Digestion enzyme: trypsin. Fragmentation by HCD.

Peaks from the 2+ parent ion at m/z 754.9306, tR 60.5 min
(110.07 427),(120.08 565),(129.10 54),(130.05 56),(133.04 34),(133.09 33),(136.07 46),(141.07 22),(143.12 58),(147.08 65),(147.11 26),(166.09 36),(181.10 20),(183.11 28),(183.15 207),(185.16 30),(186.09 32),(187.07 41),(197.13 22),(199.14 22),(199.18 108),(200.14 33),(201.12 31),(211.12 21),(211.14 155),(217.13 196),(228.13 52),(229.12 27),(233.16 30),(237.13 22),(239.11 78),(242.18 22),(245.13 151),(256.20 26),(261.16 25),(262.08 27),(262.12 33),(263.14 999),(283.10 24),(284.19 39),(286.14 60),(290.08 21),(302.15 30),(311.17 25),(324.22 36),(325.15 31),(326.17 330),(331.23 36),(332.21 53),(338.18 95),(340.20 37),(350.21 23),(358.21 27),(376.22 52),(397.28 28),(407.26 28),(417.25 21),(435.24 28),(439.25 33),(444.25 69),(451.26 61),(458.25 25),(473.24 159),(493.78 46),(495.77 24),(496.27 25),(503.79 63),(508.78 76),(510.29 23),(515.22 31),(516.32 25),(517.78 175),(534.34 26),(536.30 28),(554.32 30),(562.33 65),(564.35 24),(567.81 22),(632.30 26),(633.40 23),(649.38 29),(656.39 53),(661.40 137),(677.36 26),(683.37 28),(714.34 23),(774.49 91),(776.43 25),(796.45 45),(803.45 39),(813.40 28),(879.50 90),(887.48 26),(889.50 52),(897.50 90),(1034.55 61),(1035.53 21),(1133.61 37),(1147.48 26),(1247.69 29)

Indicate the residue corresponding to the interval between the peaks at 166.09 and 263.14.
A residue mass of 97.05, that of proline (P), matches the observed gap of 97.05.

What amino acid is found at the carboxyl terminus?
F, phenylalanine.

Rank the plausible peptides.
FPLDPLITHVLPF (confidence 99%)

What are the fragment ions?
y2	263.14
F immonium	120.08
H immonium	110.07
internal-PLD	326.17
internal-PL-CO	183.15
a2	217.13
b9 2+	517.78
b4	473.24
internal-PL	211.14
b2	245.13
internal-PLITHV	661.40
internal-THV	338.18
b8-H2O	879.50
b8	897.50
internal-TH	239.11
b9-H2O 2+	508.78
internal-PLITH	562.33
b9	1034.55
internal-ITHV	451.26
y3	376.22
b7	796.45
b10	1133.61
b3-H2O	340.20
y1	166.09
internal-PLI	324.22
internal-LDPL	439.25
internal-LD-CO	201.12
internal-PLDPL	536.30
b6	683.37
b3	358.21
internal-LD	229.12
internal-HVL	350.21
internal-HV	237.13

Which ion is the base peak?
You are looking at y2 at m/z 263.14, which corresponds to the last 2 residues (PF), charge 1+.

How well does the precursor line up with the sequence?
Theoretical m/z = 754.9292, thus error = +1.8 ppm.

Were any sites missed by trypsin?
No.